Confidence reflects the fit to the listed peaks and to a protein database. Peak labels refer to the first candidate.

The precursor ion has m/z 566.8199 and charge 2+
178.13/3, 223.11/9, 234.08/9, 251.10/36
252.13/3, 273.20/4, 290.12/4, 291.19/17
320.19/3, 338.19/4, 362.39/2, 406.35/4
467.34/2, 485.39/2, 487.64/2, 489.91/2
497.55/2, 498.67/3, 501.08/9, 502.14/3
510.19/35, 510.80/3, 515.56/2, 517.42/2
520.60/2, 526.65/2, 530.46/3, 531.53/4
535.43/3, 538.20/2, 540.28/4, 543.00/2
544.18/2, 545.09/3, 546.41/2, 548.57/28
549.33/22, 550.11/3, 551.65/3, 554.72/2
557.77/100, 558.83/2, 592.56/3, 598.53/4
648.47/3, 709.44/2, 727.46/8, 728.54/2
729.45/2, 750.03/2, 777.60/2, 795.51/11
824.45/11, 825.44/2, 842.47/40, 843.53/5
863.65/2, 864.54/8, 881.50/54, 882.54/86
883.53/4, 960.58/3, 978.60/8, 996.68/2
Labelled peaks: {"y2": 291.19, "y3": 406.35, "y4": 535.43, "y5": 648.47, "y6": 795.51, "y7": 882.54, "y8++": 510.19, "b2": 251.10, "b3": 338.19, "b5": 598.53, "b6": 727.46, "b7": 842.47, "b8": 978.60, "y2-H2O": 273.20, "y6-H2O": 777.60, "y7-H2O": 864.54, "b3-H2O": 320.19, "b4-H2O": 467.34, "b6-H2O": 709.44, "b7-H2O": 824.45, "b8-H2O": 960.58, "a2": 223.11, "b2-NH3 or b4-H2O++": 234.08, "precursor-H2O++": 557.77, "b6 13C": 728.54, "b7-H2O 13C": 825.44, "b7 13C": 843.53, "y7 13C": 883.53}
Sequence: IHSFIEDK[Label:13C(6)15N(2)]K[Label:13C(6)15N(2)] (prob. 0.99)
Calculated monoisotopic mass: 1131.6259 Da
Precursor mass error: -0.6 ppm
Source protein: Probable glycine dehydrogenase (decarboxylating) subunit 1 (gcvPA, A0A0H3KCX3)
Position in protein: 230-238
Protein's organism: Staphylococcus aureus

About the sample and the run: Sample: Staphylococcus aureus subsp. aureus str. Newman. Proteins were cut into peptides with trypsin. Note that fragmentation was by CID. Fragment masses are of low resolution, good to about 0.5 m/z.